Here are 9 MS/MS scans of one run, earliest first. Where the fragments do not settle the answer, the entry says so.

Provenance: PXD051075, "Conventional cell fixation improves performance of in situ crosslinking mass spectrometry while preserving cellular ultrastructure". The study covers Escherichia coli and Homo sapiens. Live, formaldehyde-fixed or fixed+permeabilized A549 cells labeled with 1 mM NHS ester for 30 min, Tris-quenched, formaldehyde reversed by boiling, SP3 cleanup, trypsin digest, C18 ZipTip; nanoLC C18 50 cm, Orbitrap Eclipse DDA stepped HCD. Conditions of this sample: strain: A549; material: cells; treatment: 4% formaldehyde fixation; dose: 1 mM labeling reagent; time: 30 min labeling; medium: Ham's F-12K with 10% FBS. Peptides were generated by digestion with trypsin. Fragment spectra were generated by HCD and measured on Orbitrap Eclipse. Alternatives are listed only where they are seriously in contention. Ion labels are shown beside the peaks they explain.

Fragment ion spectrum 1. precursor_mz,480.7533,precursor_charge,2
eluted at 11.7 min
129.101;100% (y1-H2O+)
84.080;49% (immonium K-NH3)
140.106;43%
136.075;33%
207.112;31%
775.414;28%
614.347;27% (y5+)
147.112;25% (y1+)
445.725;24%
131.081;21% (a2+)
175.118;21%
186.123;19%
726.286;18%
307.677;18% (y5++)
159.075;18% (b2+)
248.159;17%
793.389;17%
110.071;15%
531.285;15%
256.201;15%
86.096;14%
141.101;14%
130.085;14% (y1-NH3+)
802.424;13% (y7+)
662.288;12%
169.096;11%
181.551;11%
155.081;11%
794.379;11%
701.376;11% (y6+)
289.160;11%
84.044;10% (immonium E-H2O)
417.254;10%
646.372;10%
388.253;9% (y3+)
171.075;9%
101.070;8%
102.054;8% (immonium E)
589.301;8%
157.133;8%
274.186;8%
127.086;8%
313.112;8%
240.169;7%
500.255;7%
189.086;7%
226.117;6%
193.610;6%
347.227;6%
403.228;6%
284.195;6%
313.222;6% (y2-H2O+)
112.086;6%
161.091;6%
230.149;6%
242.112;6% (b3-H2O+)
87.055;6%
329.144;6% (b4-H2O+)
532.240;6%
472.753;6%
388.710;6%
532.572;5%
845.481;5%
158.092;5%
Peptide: SATSPEGK[Propionyl]K
Certainty: probable, 90%
Elemental formula: C40H69N11O16
Error: -0.3 ppm
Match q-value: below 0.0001

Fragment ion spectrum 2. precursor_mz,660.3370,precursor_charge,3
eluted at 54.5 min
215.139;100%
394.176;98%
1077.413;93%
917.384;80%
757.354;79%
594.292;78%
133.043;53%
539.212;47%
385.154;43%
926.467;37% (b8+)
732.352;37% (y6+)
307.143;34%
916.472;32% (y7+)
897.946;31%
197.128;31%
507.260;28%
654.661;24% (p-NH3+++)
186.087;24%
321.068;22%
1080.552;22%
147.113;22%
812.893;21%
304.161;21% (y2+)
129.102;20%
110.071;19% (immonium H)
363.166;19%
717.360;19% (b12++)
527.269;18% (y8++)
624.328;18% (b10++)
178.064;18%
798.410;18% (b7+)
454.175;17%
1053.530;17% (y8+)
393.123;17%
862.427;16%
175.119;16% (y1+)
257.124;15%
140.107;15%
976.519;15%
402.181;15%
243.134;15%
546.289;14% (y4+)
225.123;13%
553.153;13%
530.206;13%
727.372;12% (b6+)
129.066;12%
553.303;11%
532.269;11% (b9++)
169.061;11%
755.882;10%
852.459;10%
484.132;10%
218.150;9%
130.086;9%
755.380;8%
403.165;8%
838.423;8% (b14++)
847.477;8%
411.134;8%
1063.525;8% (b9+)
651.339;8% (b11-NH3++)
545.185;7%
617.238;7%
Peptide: RLEEQAAQHK[Propionyl]ADIEER
Certainty: probable, 90%
Elemental formula: C82H135N27O30
Error: +1.2 ppm
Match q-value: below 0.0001

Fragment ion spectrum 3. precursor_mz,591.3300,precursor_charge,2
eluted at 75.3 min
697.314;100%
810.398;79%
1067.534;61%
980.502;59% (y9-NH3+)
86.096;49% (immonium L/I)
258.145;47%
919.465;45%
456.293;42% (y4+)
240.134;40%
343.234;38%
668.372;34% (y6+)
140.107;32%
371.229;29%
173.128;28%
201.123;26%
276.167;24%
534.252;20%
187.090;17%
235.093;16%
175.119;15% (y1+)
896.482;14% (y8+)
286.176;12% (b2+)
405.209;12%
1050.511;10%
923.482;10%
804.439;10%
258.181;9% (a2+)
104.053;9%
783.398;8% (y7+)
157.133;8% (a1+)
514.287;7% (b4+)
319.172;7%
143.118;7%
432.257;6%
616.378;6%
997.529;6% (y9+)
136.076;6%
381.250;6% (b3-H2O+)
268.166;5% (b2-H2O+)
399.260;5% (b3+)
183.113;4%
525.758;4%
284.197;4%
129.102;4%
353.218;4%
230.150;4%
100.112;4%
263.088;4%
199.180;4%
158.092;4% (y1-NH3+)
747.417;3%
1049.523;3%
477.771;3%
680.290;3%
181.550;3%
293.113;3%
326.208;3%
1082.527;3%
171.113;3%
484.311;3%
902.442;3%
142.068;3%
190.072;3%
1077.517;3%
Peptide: K[Propionyl]TLDPDPAIR
Certainty: probable, 90%
Elemental formula: C52H88N14O17
Error: +0.2 ppm
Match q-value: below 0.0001

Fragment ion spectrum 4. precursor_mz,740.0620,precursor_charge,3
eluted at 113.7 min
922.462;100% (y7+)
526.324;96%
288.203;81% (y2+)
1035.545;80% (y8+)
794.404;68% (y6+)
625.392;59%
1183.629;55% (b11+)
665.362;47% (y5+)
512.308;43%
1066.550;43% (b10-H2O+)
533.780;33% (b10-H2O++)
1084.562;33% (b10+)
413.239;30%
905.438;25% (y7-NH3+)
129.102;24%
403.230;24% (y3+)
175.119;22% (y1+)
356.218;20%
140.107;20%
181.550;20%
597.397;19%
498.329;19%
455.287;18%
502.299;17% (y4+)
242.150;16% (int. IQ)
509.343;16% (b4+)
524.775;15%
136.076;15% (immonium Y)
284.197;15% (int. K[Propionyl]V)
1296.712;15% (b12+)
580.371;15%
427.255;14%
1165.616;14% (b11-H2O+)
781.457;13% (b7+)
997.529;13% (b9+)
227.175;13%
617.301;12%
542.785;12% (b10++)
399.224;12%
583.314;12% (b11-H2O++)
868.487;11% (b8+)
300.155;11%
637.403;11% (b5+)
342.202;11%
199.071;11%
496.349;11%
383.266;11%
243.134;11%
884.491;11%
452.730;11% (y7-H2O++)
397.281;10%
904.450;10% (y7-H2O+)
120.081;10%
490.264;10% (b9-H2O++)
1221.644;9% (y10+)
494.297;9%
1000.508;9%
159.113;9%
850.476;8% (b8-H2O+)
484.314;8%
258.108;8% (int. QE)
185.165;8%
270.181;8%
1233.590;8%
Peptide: KPK[Propionyl]VQSGSESVIQEYVDLR
Certainty: probable, 90%
Elemental formula: C97H160N26O33
Error: +0.0 ppm

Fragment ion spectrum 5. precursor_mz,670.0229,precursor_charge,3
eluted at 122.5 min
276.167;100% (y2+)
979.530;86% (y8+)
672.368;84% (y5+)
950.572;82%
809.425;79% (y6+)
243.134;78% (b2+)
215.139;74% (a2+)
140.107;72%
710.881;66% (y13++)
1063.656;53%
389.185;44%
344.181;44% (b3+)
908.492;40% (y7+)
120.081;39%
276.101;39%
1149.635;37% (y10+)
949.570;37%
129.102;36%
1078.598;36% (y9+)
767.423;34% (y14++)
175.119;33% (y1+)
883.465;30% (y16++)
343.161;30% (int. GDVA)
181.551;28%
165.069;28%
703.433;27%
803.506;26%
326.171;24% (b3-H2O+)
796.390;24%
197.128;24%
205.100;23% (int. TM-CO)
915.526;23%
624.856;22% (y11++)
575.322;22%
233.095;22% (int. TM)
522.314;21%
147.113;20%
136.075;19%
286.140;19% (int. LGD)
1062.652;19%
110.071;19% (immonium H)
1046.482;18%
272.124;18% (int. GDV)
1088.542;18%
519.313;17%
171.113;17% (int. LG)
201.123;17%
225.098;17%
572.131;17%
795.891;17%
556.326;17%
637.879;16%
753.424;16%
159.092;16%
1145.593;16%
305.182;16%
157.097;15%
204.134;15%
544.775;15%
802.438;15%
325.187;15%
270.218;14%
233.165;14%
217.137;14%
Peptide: IETMLGDVAVAVHPK[Propionyl]DTR
Certainty: probable, 85%
Elemental formula: C87H146N24O28S
Error: +0.5 ppm
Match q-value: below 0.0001

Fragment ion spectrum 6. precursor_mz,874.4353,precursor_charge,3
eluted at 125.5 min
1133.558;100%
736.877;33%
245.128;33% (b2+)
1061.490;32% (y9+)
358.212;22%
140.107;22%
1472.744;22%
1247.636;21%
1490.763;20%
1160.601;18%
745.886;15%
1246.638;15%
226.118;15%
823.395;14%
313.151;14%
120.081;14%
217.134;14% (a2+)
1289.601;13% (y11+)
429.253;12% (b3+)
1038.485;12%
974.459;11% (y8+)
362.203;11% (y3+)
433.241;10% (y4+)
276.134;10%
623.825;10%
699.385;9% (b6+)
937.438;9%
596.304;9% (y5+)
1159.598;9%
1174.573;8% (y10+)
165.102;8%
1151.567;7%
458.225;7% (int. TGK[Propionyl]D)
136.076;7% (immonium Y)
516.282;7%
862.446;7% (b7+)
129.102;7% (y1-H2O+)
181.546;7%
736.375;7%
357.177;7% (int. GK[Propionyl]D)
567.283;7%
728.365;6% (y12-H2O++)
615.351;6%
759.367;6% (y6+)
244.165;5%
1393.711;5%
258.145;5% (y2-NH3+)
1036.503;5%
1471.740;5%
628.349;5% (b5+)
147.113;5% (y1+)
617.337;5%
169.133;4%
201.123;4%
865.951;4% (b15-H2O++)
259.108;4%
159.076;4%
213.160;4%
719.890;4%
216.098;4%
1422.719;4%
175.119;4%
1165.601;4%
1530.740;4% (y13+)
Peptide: IMK[Propionyl]AQAYQTGK[Propionyl]DISTNYYASQK
Certainty: probable, 90%
Elemental formula: C116H181N29O38S
Error: -0.1 ppm
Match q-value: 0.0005

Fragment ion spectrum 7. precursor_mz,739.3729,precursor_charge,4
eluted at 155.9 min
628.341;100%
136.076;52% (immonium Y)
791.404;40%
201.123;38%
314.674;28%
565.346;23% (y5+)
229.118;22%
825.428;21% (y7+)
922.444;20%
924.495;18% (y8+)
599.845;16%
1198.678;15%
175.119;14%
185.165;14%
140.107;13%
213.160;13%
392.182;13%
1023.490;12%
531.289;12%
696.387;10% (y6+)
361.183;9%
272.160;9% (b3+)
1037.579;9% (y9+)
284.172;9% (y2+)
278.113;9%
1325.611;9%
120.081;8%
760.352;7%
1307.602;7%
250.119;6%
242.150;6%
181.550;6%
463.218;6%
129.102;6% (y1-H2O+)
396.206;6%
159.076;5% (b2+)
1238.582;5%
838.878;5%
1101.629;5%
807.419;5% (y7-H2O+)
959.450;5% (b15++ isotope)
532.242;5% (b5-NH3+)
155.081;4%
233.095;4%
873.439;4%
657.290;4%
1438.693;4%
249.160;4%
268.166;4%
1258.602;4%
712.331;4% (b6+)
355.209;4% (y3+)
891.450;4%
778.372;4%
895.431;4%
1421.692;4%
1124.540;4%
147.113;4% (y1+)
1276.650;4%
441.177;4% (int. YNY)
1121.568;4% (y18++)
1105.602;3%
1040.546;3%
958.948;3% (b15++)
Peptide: TGLYNYYDDEK[Propionyl]EKLQIVEMPLAHK with an M+1 precursor
Certainty: unlikely, 20%
Other contenders: TGLYNYYDDEKEK[Propionyl]LQIVEMPLAHK with an M+1 precursor, unlikely, 20%

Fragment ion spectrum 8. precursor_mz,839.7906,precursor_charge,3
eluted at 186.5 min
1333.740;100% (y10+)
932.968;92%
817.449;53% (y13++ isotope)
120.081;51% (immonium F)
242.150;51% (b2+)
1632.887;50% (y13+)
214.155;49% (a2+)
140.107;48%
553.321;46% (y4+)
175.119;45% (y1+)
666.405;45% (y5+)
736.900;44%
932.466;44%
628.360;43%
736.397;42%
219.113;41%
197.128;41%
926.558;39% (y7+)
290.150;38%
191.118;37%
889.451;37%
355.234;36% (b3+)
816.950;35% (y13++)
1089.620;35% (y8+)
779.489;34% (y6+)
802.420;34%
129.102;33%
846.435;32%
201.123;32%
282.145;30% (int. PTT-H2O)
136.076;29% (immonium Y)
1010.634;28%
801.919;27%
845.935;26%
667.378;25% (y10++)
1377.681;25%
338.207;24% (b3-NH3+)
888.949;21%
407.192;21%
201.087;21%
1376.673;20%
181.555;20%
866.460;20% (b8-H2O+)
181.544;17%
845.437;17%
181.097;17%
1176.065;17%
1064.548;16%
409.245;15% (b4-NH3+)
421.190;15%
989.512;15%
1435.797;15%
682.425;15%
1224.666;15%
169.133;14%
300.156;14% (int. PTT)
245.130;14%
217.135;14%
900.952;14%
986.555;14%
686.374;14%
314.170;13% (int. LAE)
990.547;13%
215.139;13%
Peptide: QLLAEESLPTTPFYFILGK[Propionyl]HR with an M+1 precursor
Certainty: probable, 90%
Elemental formula: C119H182N28O32
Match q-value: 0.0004

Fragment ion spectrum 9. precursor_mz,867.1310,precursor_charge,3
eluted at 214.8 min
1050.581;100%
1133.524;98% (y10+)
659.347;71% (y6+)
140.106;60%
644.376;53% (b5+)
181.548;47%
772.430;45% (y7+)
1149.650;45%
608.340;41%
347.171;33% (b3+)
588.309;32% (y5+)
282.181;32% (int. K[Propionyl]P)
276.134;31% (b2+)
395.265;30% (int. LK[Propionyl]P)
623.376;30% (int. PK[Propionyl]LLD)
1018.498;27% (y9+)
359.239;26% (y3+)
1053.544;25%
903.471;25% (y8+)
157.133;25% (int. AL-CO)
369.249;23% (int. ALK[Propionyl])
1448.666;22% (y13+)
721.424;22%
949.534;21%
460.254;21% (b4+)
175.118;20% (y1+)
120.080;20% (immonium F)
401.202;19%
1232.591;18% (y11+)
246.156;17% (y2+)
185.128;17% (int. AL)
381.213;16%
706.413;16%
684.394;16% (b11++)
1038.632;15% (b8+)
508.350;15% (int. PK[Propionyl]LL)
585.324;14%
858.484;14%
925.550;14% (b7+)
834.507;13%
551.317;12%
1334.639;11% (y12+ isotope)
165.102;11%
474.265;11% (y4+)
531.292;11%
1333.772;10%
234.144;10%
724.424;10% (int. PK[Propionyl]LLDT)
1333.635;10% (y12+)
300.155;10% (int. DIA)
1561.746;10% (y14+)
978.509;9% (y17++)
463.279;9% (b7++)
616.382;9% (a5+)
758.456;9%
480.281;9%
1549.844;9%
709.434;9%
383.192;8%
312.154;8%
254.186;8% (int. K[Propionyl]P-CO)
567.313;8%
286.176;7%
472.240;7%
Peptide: FQALK[Propionyl]PK[Propionyl]LLDTVDDMLANDIAR
Certainty: probable, 90%
Elemental formula: C116H191N29O36S
Error: -0.6 ppm
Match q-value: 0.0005